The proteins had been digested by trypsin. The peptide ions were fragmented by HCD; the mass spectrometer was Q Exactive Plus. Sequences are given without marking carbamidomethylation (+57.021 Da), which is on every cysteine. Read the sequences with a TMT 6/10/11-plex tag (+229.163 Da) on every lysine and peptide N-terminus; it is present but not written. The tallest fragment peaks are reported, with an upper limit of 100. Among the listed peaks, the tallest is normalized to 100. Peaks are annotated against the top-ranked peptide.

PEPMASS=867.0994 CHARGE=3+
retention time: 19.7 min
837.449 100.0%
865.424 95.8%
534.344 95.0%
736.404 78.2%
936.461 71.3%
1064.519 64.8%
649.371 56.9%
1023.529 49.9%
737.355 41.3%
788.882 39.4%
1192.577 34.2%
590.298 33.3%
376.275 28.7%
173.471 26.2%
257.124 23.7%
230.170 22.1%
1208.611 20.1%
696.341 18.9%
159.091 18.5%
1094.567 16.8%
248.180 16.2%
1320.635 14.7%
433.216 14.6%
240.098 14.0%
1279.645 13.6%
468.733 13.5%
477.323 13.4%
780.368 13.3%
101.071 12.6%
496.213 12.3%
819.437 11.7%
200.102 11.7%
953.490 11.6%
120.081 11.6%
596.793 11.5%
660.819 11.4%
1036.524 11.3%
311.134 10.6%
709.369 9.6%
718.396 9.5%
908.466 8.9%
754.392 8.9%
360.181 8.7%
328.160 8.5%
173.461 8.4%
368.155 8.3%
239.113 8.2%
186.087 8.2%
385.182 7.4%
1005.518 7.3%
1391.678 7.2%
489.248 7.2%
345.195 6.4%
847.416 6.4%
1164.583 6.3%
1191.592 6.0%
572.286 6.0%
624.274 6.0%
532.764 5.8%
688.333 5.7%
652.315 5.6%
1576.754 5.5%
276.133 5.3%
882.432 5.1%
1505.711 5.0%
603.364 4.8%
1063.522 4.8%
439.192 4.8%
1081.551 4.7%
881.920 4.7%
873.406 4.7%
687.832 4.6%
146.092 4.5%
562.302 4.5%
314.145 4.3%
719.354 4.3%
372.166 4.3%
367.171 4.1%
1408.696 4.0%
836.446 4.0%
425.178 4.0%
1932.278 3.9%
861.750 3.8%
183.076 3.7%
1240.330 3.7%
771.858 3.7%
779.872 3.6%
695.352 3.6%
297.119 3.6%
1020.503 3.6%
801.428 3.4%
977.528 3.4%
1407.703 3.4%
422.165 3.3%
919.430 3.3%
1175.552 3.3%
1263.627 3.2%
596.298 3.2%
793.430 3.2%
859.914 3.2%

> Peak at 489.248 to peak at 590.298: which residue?
It works out to 101.050, which fits threonine (T) (residue mass 101.048).

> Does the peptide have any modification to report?
Yes. Reportable: deamidation on N17.

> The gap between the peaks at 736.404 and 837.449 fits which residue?
The match is threonine (T): gap 101.045, residue mass 101.048.

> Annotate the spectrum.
[(101.071, "imm Q"), (120.081, "imm F"), (159.091, "imm W"), (186.087, "internal-AN"), (200.102, "internal-QA"), (230.170, "whole tag"), (257.124, "internal-QQ"), (276.133, "internal-FQ"), (314.145, "internal-QAN"), (328.160, "internal-QAQ"), (345.195, "b1+"), (372.166, "internal-NAW"), (376.275, "y1+"), (385.182, "internal-QQQ"), (477.323, "y2+"), (489.248, "b3+"), (534.344, "y3+"), (562.302, "a4+"), (572.286, "b4-H2O+"), (590.298, "b4+"), (596.298, "y9-NH3++"), (649.371, "y4+"), (695.352, "y11-H2O++"), (718.396, "y5-H2O+"), (719.354, "b5-H2O+"), (736.404, "y5+"), (819.437, "y6-H2O+"), (837.449, "y6+"), (847.416, "b6-H2O+"), (865.424, "b6+"), (908.466, "a7+"), (919.430, "b7-NH3+"), (936.461, "b7+"), (1005.518, "y7-H2O+"), (1023.529, "y7+"), (1036.524, "a8+"), (1064.519, "b8+"), (1094.567, "y8+"), (1164.583, "a9+"), (1175.552, "b9-NH3+"), (1191.592, "y9-NH3+"), (1192.577, "b9+"), (1208.611, "y9+"), (1279.645, "y10+"), (1320.635, "b10+"), (1391.678, "b11+"), (1407.703, "y11+"), (1408.696, "y11+ M+1"), (1505.711, "b12+"), (1576.754, "b13+")]

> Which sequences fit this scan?
DGSTFQAQQQANAWTSN(deam)GTK, probability 0.99

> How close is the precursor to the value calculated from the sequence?
The expected m/z is 867.0978, making the error +1.8 ppm.

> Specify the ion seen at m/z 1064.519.
Ion: b8+. m/z: 1064.519. Corresponds to the first 8 residues (DGSTFQAQ), charge 1+.

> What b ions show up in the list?
b1, b3, b4, b6, b7, b8, b9, b10, b11, b12 and b13.